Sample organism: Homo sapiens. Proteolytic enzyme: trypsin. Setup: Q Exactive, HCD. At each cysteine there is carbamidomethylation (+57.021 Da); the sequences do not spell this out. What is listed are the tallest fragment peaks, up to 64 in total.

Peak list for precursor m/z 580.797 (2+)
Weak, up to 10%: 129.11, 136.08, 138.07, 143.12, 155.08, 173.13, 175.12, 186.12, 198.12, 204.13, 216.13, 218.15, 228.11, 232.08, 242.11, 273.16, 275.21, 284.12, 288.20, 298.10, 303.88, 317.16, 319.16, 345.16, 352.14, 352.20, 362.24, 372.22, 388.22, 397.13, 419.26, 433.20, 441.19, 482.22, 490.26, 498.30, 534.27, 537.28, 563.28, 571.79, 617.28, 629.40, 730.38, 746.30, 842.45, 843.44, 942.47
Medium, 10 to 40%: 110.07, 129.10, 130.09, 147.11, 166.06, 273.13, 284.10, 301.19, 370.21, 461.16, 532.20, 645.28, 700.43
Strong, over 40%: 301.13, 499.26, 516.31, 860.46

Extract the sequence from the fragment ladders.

Converting the precursor at m/z 580.797 (2+) to neutral mass gives 1159.579 Da.

Start at 19.018 (water plus a proton) and follow the y series from the C-terminus:
y1 147.11: +128.09 = K
y2 275.21: +128.10 = K
y3 362.24: +87.03 = S
y4 419.26: +57.02 = G
y5 516.31: +97.05 = P
y6 629.40: +113.09 = L/I
y7 700.43: +71.03 = A
y8 860.46: +160.03 = C(+57.02)
Subtract the last y ion from the whole peptide (MH+): 300.13 = a gap that could be H + Y, or N + W

Beginning at a proton (1.007), read the b ions from the N-terminus:
b2 301.13: +300.12 = a gap that could be H + Y, or N + W
b3 461.16: +160.03 = C(+57.02)
b4 532.20: +71.04 = A
b5 645.28: +113.08 = L/I

Sequence with mass gaps: [300.12 Da]CALPGSKK. L is written for L/I.

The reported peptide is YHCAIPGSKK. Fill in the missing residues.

YH accounts for the 300.12 gap (calc. 300.122).
Total: 1159.581 Da calculated, 1159.579 Da from the precursor.

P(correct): 99%
Assigned peaks: y1 +K (147.11); y2 +K (275.21); y3 +S (362.24); y4 +G (419.26); y5 +P (516.31); y6 +I (629.40); y7 +A (700.43); y8 +C (860.46); y9^2 +H (499.26); b2 +YH (301.13); b3 +C (461.16); b4 +A (532.20); b5 +I (645.28); y1-18 (129.10); y1-17 (130.09); y5-18 (498.30); y8-18 (842.45); y8-17 (843.44); y9-18^2 (490.26); a2 (273.13); a5 (617.28); parent-18^2 (571.79); internal PG (155.08); internal SK-18 (198.12); internal SK (216.13); internal CA (232.08); internal PGS (242.11); internal GSK (273.16); internal HC (298.10); internal CAI (345.16); internal PGSK (370.21); internal HCAI (482.22); imm H (110.07); imm Y (136.08)